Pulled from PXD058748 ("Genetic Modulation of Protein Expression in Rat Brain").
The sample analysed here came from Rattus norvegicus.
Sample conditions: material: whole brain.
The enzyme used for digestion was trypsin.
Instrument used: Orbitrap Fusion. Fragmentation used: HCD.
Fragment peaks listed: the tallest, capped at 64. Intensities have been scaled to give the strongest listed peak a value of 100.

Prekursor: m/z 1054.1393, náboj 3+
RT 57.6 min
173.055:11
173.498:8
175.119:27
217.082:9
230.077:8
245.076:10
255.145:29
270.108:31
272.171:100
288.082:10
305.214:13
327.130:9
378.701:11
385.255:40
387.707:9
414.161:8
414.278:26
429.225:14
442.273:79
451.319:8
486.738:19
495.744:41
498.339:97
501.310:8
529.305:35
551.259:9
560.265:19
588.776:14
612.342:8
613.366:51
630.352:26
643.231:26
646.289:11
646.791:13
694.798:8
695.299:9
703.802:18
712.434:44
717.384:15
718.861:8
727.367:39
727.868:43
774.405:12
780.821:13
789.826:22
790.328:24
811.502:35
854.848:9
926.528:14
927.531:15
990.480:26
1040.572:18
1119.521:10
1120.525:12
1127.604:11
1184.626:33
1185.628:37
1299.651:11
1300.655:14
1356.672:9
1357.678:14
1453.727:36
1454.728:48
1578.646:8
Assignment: [TMTpro]-HSTSGTDEGDDGDEPGDGSNDVVDLLPR
Probability: 99%
Mods: a TMTpro tag on the N-terminus
Chemical formula: C121[13C]7H199N35[15N]2O56
Monoisotopic mass: 3159.4037 Da
Mass error: -2.4 ppm
Share of listed intensity explained: 96%
Source protein: Cytoskeleton-associated protein 5 (Ckap5, A0A8I6ALB1)
Protein positions: 827-854
Organism: Rattus norvegicus
Order not fixed by the main ion series: T6-D7, G12-D13
Peaks accounted for: {"175.119": "y1", "272.171": "y2", "385.255": "y3", "498.339": "y4", "613.366": "y5", "712.434": "y6", "811.502": "y7", "926.528": "y8", "1040.572": "y9", "1127.604": "y10", "1184.626": "y11", "1299.651": "y12", "1356.672": "y13", "1453.727": "y14", "727.367": "y14^2+", "442.273": "b1", "529.305": "b2", "630.352": "b3", "717.384": "b4", "774.405": "b5", "387.707": "b5^2+", "990.480": "b7", "495.744": "b7^2+", "1119.521": "b8", "560.265": "b8^2+", "588.776": "b9^2+", "646.289": "b10^2+", "703.802": "b11^2+", "1578.646": "b13", "789.826": "b13^2+", "255.145": "y2-17", "718.861": "y14-17^2+", "612.342": "b3-18", "378.701": "b5-18^2+", "429.225": "b6-18^2+", "486.738": "b7-18^2+", "551.259": "b8-18^2+", "694.798": "b11-18^2+", "780.821": "b13-18^2+", "414.278": "a1", "501.310": "a2", "173.055": "GD internal", "217.082": "TD internal", "230.077": "ND internal", "245.076": "DE internal", "270.108": "PGD internal", "288.082": "GDD internal", "327.130": "PGDG internal", "414.161": "PGDGS internal", "305.214": "tag ion", "646.791": "b10^2+ iso1", "695.299": "b11-18^2+ iso1", "727.868": "y14^2+ iso1", "790.328": "b13^2+ iso1", "927.531": "y8 iso1", "1120.525": "b8 iso1", "1185.628": "y11 iso1", "1300.655": "y12 iso1", "1357.678": "y13 iso1", "1454.728": "y14 iso1"}